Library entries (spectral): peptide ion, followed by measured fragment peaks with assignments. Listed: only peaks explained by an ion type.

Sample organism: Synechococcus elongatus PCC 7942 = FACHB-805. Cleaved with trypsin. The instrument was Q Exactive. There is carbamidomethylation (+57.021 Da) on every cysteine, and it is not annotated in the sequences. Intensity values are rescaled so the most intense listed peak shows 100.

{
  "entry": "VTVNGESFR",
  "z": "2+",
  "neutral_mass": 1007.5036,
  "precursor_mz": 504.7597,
  "mz": [102.055, 112.087, 120.081, 158.092, 172.071, 173.128, 175.119, 183.113, 201.123, 207.113, 214.119, 235.107, 282.181, 301.114, 305.160, 322.187, 392.193, 409.219, 538.261, 595.283, 691.315, 692.299, 709.325, 791.367, 808.393, 892.413, 909.441],
  "rel": [6, 5, 28, 12, 6, 100, 35, 40, 45, 8, 8, 6, 8, 5, 8, 6, 7, 23, 4, 38, 4, 22, 84, 8, 61, 5, 24],
  "assignment": ["E immonium", "R-NH3 immonium", "F immonium", "y1-NH3", "int. NG", "a2", "y1", "b2-H2O", "b2", "int. SF-CO", "int. VN", "int. SF", "b3-H2O", "int. NGE", "y2-NH3", "y2", "y3-NH3", "y3", "y4", "y5", "y6-H2O", "y6-NH3", "y6", "y7-NH3", "y7", "y8-NH3", "y8"]
}
Est. probability: 99%

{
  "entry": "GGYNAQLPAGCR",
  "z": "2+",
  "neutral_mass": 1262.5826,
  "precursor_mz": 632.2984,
  "mz": [101.071, 129.066, 136.076, 158.092, 169.097, 175.119, 186.087, 200.103, 242.150, 278.113, 314.146, 349.151, 375.129, 463.192, 543.233, 560.261, 574.225, 673.344, 986.480],
  "rel": [16, 9, 100, 9, 7, 24, 8, 9, 8, 12, 12, 6, 8, 9, 11, 90, 7, 41, 14],
  "assignment": ["Q immonium", "int. AG", "Y immonium", "y1-NH3", "int. PA", "y1", "int. NA", "int. AQ", "int. QL", "b3", "int. NAQ", "int. YNA", "b4-NH3", "b5", "y5-NH3", "y5", "b6-NH3", "y6", "y9"]
}
Est. probability: 99%

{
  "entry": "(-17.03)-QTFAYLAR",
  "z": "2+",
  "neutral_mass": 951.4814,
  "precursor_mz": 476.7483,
  "mz": [112.087, 120.081, 136.076, 157.133, 158.092, 175.119, 185.092, 185.128, 191.118, 195.077, 207.112, 213.087, 219.113, 229.129, 235.107, 246.156, 249.159, 277.154, 332.160, 342.145, 342.213, 348.191, 359.240, 360.155, 431.192, 505.276, 522.303, 593.340, 740.410],
  "rel": [3, 100, 11, 2, 8, 28, 2, 1, 4, 2, 3, 2, 1, 7, 5, 11, 3, 2, 2, 9, 2, 2, 18, 7, 3, 2, 23, 14, 2],
  "assignment": ["R-NH3 immonium", "F immonium", "Y immonium", "int. LA-CO", "y1-NH3", "y1", "a2", "int. LA", "int. FA-CO", "b2-H2O", "int. AY-CO", "b2", "int. FA", "y2-NH3", "int. AY", "y2", "int. YL-CO", "int. YL", "a3", "b3-H2O", "y3-NH3", "int. AYL", "y3", "b3", "b4", "y4-NH3", "y4", "y5", "y6"]
}
Est. probability: 99%

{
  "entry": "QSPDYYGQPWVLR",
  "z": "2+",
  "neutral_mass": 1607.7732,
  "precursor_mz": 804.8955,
  "mz": [101.071, 136.076, 157.097, 159.092, 175.119, 185.092, 186.087, 188.103, 198.087, 199.071, 213.087, 216.098, 256.144, 271.177, 279.097, 284.139, 288.203, 296.124, 299.138, 300.118, 327.133, 376.150, 383.208, 387.271, 410.167, 411.150, 539.214, 653.377, 670.403, 795.885, 796.387, 798.462, 838.451, 855.482, 1001.514, 1018.546, 1181.609, 1296.636, 1393.689],
  "rel": [9, 38, 4, 5, 32, 16, 5, 22, 33, 10, 100, 17, 9, 5, 4, 15, 13, 5, 6, 9, 6, 27, 9, 6, 11, 25, 4, 8, 66, 7, 8, 10, 5, 78, 5, 47, 35, 18, 45],
  "assignment": ["a1", "Y immonium", "int. SP-CO", "W immonium", "y1", "int. SP", "int. GQ", "a2", "b2-H2O", "b2-NH3", "int. PD", "b2", "int. PW-CO", "y2-NH3", "int. DY", "int. PW", "y2", "b3-NH3", "int. YY-CO", "int. SPD", "int. YY", "int. PDY", "int. PWV", "y3", "b4-H2O", "b4-NH3", "int. PDYY", "y5-NH3", "y5", "parent-H2O^2", "parent-NH3^2", "y6", "y7-NH3", "y7", "y8-NH3", "y8", "y9", "y10", "y11"]
}
Est. probability: 99%